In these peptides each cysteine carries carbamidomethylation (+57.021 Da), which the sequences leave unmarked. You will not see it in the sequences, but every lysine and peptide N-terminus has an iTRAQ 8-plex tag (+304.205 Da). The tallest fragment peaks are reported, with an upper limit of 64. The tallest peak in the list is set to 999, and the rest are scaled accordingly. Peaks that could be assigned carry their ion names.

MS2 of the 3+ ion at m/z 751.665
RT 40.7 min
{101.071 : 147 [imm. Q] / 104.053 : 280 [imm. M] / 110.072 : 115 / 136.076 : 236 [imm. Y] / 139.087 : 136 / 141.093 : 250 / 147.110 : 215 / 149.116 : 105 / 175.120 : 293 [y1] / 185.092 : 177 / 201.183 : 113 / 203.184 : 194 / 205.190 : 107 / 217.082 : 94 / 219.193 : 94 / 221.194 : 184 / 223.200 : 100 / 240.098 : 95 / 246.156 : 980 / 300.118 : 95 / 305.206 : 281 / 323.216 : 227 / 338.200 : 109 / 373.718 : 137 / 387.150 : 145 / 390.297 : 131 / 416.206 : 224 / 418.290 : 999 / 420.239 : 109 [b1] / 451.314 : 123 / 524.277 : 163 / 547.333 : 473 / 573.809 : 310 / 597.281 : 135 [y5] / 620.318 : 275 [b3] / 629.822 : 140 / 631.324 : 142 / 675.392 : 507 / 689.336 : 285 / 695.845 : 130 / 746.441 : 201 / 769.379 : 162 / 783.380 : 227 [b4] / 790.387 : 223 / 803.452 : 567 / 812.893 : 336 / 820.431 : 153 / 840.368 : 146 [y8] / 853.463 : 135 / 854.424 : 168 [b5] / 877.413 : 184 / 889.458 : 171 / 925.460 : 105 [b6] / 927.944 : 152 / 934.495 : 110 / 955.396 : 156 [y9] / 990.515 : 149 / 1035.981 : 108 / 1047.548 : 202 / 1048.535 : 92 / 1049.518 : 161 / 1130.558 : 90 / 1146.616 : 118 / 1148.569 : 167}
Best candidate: DAEYAANQMDGADFMGSR, 99%
Mods: only the fixed ones
Cleavages seen: 9 of 17
Species: Penaeus vannamei
Neutral mass: 2251.973 Da

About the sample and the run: The origin of the sample is Penaeus vannamei. Experimental condition: material: hepatopancreas; treatment: white spot syndrome virus infection; time: 12 h post infection. Digestion of the proteins employed trypsin. Instrument for these spectra: Q Exactive HF.